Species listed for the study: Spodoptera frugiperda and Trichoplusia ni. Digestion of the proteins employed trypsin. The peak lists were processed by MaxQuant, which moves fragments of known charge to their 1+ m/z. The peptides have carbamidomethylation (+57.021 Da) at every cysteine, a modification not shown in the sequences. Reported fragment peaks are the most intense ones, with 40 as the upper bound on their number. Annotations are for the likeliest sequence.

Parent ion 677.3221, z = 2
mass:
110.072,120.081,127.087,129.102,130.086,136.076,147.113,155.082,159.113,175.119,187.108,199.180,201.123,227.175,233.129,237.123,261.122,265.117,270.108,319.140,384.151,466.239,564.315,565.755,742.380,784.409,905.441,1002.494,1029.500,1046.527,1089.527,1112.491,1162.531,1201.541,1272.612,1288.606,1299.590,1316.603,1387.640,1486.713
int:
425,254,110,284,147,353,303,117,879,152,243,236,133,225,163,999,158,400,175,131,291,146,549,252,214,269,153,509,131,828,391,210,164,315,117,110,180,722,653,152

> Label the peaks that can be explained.
y1 = 147.11; y6 = 742.38; y7 = 905.44; y8 = 1002.49; y9 = 1089.53; b2 = 265.12; y1-H2O = 129.10; y1-NH3 = 130.09; a2 = 237.12; immonium Y = 136.08

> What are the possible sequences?
1. TYSPYYITSMK (secure)

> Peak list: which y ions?
y1, y6, y7, y8 and y9.